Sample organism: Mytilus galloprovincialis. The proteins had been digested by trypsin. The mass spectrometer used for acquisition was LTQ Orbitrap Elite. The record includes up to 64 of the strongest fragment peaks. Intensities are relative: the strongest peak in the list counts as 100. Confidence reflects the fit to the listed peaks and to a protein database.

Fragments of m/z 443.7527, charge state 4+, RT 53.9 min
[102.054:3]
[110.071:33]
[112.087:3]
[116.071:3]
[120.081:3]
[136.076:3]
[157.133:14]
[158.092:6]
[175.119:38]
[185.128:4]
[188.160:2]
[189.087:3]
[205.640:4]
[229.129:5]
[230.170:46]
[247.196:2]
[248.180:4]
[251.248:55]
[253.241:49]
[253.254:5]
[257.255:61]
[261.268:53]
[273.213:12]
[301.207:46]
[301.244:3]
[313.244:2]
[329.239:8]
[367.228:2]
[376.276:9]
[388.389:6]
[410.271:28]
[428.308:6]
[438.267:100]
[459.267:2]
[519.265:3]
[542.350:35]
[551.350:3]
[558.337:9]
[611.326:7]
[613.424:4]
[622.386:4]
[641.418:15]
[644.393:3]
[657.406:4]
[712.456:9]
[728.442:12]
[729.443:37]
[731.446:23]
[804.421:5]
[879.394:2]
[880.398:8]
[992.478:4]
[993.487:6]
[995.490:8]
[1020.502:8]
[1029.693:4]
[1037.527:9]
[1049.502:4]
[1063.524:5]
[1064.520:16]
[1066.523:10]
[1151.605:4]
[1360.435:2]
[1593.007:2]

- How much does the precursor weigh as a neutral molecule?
  In daltons, 1770.982, from (m/z − 1.00728) × 4.

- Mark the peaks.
  175.119 y1 +R, 1037.527 y6, 519.265 y6²⁺, 611.326 y8²⁺ +AI, 301.207 b1 +[TMT6plex]-A, 438.267 b2 +H, 551.350 b3 +I, 622.386 b4 +A, 158.092 y1-NH3, 644.393 y3-NH3, 804.421 y4-NH3, 1020.502 y6-NH3, 273.213 a1, 410.271 a2, 102.054 imm. E, 110.071 imm. H, 112.087 imm. R-NH3, 230.170 intact tag

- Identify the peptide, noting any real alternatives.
  [TMT6plex]-AHIAISEC[Carbamidomethyl]EK[TMT6plex]R [99%]

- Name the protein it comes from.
  NAD-dependent protein deacylase (MGAL_10B036677, A0A8B6D7R7), residues 117 to 127 (not unique: other genes encoding it, 2).